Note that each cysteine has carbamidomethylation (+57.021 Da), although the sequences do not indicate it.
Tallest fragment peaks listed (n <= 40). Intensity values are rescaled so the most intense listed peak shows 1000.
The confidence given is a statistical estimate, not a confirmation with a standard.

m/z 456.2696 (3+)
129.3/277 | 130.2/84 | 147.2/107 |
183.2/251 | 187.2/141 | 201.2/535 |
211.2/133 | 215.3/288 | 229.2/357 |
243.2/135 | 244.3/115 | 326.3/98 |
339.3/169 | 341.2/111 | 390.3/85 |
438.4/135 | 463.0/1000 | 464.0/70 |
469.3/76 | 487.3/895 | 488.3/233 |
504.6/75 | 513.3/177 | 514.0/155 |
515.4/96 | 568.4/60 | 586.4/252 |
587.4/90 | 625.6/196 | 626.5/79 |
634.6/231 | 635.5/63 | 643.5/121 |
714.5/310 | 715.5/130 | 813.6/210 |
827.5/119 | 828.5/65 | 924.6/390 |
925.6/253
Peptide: VELTPLKVPGGEK
Confidence in the match: confident, 99%
Formula: C62H107N15O19 | Theoretical neutral mass: 1365.7868 Da | Mass error: +0.1 ppm | Explained intensity: 72% | From protein: Titin (TTN, Q8WZ42) | Position in protein: 11845-11857 | Organism: Homo sapiens | Residues the ladder does not order: G10-E12
Fragment ions:
129.3/277 = y1-H2O | 130.2/84 = ? | 147.2/107 = y1 |
183.2/251 = ? | 187.2/141 = ? | 201.2/535 = a2 |
211.2/133 = b2-H2O | 215.3/288 = ? | 229.2/357 = b2 |
243.2/135 = ? | 244.3/115 = ? | 326.3/98 = ? |
339.3/169 = ? | 341.2/111 = ? | 390.3/85 = y4 |
438.4/135 = ? | 463.0/1000 = y9^2 | 464.0/70 = ? |
469.3/76 = y5-H2O | 487.3/895 = y5 | 488.3/233 = y5 13C |
504.6/75 = y10-H2O^2 | 513.3/177 = y10^2 | 514.0/155 = ? |
515.4/96 = ? | 568.4/60 = y6-H2O | 586.4/252 = y6 |
587.4/90 = y6 13C | 625.6/196 = y12-H2O^2 | 626.5/79 = ? |
634.6/231 = y12^2 | 635.5/63 = ? | 643.5/121 = ? |
714.5/310 = y7 | 715.5/130 = y7 13C | 813.6/210 = ? |
827.5/119 = y8 | 828.5/65 = y8 13C | 924.6/390 = y9 |
925.6/253 = y9 13C

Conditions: Sample origin: Homo sapiens. Sample conditions: material: skeletal muscle biopsy; clinical group: healthy (no neuromuscular disorder); extract: whole tissue protein lysate, tryptic digest. Enzymatic digestion was performed using trypsin. The spectra come from Orbitrap Fusion Lumos, and fragmentation was by HCD. Fragment masses are of low resolution, good to about 0.5 m/z.